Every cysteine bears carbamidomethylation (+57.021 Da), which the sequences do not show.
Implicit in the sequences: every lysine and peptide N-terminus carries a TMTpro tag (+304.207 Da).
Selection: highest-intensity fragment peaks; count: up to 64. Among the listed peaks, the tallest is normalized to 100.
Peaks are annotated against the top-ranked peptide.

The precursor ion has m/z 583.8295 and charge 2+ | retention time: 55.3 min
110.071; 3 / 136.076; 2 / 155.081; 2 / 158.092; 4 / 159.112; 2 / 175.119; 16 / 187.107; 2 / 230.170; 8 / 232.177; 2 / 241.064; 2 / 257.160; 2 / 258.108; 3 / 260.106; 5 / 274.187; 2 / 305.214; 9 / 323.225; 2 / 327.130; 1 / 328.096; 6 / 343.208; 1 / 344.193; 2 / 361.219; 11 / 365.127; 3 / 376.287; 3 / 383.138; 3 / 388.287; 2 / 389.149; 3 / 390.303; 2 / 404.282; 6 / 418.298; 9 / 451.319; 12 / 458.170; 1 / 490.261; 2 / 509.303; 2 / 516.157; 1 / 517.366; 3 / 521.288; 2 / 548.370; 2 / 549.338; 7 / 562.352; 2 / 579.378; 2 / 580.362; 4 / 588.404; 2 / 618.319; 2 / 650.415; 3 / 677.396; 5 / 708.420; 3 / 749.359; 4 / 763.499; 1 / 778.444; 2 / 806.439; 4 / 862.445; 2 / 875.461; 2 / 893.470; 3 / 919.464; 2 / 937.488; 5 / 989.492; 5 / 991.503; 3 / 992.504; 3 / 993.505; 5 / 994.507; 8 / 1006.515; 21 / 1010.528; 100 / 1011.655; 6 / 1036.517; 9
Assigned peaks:
- 175.119: y1 +R
- 274.187: y2 +V
- 361.219: y3 +S
- 490.261: y4 +E
- 618.319: y5 +Q
- 749.359: y6 +M
- 418.298: b1 +L
- 549.338: b2 +M
- 677.396: b3 +Q
- 806.439: b4 +E
- 893.470: b5 +S
- 158.092: y1-17
- 257.160: y2-17
- 343.208: y3-18
- 344.193: y3-17
- 875.461: b5-18
- 390.303: a1
- 778.444: a4
- 389.149: int. MQE
- 305.214: intact tag
Match: LMQESVR
Estimated confidence: confident
Modifications: only the fixed ones | Monoisotopic mass: 1165.6450 Da | Precursor mass error: -0.5 ppm | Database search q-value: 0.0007 | Protein: DnaJ homolog subfamily C member 11 (Dnajc11, Q5U458) | Position in protein: 444-450 | Organism: Mus musculus

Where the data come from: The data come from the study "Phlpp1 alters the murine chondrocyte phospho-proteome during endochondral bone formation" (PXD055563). The biological material was derived from Mus musculus. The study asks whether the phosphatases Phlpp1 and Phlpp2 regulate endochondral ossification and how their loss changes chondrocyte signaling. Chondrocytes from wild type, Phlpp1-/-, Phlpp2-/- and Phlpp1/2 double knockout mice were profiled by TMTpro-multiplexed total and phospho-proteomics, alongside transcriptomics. The sample: material: chondrocytes; extract: total protein (unenriched); fraction: 04. Digestion enzyme: trypsin. Tandem mass spectra were obtained on Orbitrap Fusion Lumos.